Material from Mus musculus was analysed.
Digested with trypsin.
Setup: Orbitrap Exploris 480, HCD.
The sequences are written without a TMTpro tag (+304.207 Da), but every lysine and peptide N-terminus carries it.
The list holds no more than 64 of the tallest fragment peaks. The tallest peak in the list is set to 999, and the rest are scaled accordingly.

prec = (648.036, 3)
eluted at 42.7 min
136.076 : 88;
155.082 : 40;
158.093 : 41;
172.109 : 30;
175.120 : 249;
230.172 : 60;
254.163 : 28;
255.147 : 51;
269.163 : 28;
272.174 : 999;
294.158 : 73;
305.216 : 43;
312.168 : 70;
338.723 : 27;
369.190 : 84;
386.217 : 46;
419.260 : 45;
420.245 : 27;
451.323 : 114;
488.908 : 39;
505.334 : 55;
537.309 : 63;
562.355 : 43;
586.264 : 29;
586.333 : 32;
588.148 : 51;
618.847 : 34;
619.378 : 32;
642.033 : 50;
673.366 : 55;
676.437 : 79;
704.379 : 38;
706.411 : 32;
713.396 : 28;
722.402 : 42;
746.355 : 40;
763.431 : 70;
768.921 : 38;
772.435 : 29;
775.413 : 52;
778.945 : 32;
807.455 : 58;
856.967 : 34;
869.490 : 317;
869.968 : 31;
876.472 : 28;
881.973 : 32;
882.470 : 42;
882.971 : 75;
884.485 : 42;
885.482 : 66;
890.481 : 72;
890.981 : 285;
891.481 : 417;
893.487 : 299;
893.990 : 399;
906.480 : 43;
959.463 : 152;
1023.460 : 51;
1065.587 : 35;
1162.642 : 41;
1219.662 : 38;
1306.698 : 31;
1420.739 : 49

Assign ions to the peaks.
y1-NH3+ at 158.093; y1+ at 175.120; intact tag at 305.216; y3-NH3+ at 312.168; y4-NH3+ at 369.190; y4+ at 386.217; b2+ at 505.334; b8++ at 537.309; y6+ at 586.333; y13++ at 618.847; b3+ at 619.378; precursor-H2O+++ at 642.033; y7+ at 673.366; b4+ at 706.411; b12-H2O++ at 713.396; b12++ at 722.402; b5+ at 763.431; y16++ at 768.921; y8+ at 772.435; b13++ at 778.945; b14++ at 807.455; y9+ at 869.490; b16++ at 884.485; y11-NH3+ at 1065.587; y12-NH3+ at 1162.642; y13-NH3+ at 1219.662; y14-NH3+ at 1306.698; y15-NH3+ at 1420.739

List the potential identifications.
TVNSGPGRPVSSLGPGR
Chance of being right: 0.95
Other contenders: -

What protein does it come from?
Protein SPT2 homolog (Spty2d1, Q68FG3), residues 505 to 521.